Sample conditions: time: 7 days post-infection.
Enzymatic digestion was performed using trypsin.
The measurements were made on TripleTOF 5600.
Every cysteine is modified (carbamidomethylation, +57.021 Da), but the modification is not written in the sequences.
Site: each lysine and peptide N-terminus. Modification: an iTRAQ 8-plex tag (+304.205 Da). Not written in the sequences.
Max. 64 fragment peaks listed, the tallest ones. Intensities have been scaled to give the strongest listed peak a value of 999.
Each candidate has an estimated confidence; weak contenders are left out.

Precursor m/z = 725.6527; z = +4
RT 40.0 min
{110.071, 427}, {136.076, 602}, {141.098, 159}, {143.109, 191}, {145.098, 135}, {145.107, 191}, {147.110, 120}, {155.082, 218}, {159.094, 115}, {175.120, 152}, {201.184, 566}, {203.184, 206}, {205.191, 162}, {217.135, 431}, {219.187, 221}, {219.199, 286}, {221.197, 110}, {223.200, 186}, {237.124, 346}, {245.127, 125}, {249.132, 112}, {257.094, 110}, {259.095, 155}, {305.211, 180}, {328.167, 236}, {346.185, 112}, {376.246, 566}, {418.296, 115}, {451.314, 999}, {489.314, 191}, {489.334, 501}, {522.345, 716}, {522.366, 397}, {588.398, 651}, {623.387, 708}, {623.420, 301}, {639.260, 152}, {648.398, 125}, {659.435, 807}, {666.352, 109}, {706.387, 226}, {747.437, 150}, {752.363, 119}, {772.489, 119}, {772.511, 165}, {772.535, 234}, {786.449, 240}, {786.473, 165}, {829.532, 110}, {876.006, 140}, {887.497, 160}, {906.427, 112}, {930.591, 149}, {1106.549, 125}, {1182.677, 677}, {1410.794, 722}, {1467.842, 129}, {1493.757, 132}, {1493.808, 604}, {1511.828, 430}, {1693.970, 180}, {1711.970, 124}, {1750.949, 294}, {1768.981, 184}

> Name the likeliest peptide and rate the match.
ALVAIGTHDLDTLSGPFTYTAK (prob. 99%)

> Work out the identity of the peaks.
110.071	imm(H)
136.076	imm(Y)
155.082	int(GP)
217.135	int(PF-28)
245.127	int(PF)
305.211	whole tag
376.246	b1
451.314	y1
489.334	b2
522.345	y2
588.398	b3
659.435	b4
772.535	b5
786.473	y4
829.532	b6
887.497	y5
930.591	b7
1182.677	b9
1410.794	b11
1493.808	b12-18
1511.828	b12
1693.970	b14-18
1711.970	b14
1750.949	b15-18
1768.981	b15

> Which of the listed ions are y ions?
y1, y2, y4 and y5.

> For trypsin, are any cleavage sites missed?
No.

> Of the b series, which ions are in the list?
b1, b2, b3, b4, b5, b6, b7, b9, b11, b12, b14 and b15.

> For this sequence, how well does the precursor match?
The deviation from the calculated m/z of 725.6561 is -4.7 ppm.